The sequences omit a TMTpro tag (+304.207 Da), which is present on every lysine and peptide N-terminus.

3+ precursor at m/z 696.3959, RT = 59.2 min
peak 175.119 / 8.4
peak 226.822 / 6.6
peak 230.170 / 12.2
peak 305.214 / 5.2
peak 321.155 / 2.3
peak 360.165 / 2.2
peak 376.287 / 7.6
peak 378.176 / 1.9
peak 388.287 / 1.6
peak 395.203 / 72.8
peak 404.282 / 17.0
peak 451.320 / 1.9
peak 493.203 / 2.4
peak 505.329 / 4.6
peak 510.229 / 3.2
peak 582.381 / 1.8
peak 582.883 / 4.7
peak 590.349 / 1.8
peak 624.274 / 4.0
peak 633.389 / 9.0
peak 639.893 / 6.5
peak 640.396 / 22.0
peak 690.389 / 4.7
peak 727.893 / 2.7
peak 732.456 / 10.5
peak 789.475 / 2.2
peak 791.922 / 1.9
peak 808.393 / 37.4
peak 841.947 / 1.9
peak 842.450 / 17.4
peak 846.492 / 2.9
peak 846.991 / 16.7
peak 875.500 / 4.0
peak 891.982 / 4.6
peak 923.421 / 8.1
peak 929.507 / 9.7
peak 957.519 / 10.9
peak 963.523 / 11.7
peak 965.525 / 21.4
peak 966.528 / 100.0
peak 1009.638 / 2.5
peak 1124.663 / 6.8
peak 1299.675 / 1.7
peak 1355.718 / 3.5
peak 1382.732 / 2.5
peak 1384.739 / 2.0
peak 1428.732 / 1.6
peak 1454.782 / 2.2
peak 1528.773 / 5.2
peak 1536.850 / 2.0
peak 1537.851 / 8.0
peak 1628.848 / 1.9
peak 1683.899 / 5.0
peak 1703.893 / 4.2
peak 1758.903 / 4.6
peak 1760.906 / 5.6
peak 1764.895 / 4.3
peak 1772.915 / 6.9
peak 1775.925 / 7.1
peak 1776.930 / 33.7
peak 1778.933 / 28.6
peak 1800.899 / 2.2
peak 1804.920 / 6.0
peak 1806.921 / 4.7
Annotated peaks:
ion	m/z
y1	175.119
intact tag	305.214
y2-NH3	321.155
a1	376.287
y3-NH3	378.176
y3	395.203
b1	404.282
y4-NH3	493.203
b2	505.329
y4	510.229
b5++	582.883
y5	624.274
b3	633.389
b6++	640.396
precursor-H2O+++	690.389
y10++	727.893
b4	732.456
b9++	789.475
y11++	791.922
y7	808.393
y12++	842.450
b10++	846.991
b11++	875.500
y8	923.421
y9	1355.718
y10	1454.782
y12	1683.899
Top hit: VTQVKDLANDGYR - 99%
Chemical formula: C79[13C]14H153N21[15N]4O28 | Matched intensity: 45% | Backbone bonds with an ion: 11 of 12 | Observed mass: 2086.166 Da

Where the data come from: Peptides were generated by digestion with trypsin. Data acquired on Orbitrap Fusion Lumos.